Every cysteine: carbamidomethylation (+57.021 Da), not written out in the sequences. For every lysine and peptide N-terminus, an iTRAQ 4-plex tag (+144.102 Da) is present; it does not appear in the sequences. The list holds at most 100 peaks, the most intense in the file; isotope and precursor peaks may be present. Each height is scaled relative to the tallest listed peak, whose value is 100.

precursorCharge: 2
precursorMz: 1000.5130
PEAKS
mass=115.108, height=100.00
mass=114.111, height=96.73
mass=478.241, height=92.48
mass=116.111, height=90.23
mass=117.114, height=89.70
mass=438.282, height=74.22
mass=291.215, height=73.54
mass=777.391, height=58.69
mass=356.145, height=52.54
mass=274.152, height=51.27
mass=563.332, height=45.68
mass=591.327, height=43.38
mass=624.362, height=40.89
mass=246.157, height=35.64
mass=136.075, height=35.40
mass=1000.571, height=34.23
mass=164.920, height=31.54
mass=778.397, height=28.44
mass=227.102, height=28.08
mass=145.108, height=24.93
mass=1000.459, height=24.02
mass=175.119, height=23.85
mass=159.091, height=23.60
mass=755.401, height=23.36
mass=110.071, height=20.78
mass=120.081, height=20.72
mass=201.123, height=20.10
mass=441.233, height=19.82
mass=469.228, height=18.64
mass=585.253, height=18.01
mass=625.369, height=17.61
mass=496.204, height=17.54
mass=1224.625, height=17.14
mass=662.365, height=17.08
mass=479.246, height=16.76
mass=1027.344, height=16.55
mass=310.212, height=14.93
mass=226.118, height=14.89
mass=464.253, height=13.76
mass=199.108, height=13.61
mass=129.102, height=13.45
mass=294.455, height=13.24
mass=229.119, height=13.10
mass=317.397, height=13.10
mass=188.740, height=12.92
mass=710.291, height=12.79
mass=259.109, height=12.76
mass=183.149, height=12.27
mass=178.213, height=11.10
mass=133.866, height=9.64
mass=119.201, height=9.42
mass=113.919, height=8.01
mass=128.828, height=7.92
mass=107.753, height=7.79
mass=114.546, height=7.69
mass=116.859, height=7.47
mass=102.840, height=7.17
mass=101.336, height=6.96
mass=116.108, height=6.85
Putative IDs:
1. EFGIADPEEIMWFK (90%)
PTMs: only the fixed ones | Monoisotopic mass: 1999.0005 Da | Mass error: +5.5 ppm | Bonds covered: 9 of 13 | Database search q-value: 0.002 | Residues the ladder does not order: F2-G3, P7-I10
Explained peaks: 291.215 [y1], 438.282 [y2], 624.362 [y3], 755.401 [y4], 274.152 [b1], 478.241 [b3], 591.327 [b4], 662.365 [b5], 777.391 [b6], 246.157 [a1], 563.332 [a4], 199.108 [PE-CO internal], 227.102 [PE internal], 356.145 [PEE internal], 469.228 [PEEI internal], 120.081 [imm(F)], 159.091 [imm(W)], 145.108 [tag ion], 114.111 [reporter ion], 115.108 [reporter ion], 116.108 [reporter ion], 116.111 [reporter ion], 117.114 [reporter ion], 479.246 [b3 13C], 625.369 [y3 13C], 778.397 [b6 13C]

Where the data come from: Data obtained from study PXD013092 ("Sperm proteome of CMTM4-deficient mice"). The sample was taken from Mus musculus. Experimental condition: material: sperm; itraq mix: Cmtm4 knockout and wild type. Digestion enzyme: trypsin. Acquired on Q Exactive.